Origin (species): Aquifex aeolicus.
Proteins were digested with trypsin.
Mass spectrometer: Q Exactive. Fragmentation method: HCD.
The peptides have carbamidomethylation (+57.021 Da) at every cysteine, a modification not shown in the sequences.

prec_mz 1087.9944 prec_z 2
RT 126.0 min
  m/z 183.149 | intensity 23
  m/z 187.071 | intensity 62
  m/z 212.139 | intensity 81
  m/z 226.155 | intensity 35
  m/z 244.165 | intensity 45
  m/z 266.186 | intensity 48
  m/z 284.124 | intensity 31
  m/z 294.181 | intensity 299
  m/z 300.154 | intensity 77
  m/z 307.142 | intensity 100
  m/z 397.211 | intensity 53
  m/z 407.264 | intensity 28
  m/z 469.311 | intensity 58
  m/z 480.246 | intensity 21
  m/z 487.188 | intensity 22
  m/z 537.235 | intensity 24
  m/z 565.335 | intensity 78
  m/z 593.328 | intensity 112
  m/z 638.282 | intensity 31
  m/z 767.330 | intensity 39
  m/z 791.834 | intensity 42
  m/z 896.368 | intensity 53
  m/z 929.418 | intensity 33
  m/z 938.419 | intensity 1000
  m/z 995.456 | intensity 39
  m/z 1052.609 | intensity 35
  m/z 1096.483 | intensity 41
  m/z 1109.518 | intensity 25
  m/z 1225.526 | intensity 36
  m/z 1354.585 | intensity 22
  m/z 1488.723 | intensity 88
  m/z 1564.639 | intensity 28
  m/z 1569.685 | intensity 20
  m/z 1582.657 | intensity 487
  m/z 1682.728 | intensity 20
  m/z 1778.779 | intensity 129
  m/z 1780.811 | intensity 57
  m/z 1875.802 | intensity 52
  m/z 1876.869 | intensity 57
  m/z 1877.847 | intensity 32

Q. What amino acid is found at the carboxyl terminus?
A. The residue is lysine (K).

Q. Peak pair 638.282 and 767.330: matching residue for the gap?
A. The gap is 129.048, which matches glutamate (E), residue mass 129.043.

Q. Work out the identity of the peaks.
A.
307.14,y2+ +CK
537.24,y4+ +TE
638.28,y5+ +T
767.33,y6+ +E
896.37,y7+ +E
1096.48,y9+ +TV
1225.53,y10+ +E
1354.59,y11+ +E
1582.66,y13+ +PM
791.83,y13++
1778.78,y15+ +PV
938.42,y16++ +P
187.07,b2+ +GE
300.15,b3+ +L
397.21,b4+ +P
593.33,b6+ +PV
1564.64,y13-H2O+
929.42,y16-H2O++
565.34,a6+
294.18,internal PPV
407.26,internal LPPV
487.19,internal PMEE

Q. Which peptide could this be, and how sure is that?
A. GELPPVPMEETVEETTECK
P(correct): 99%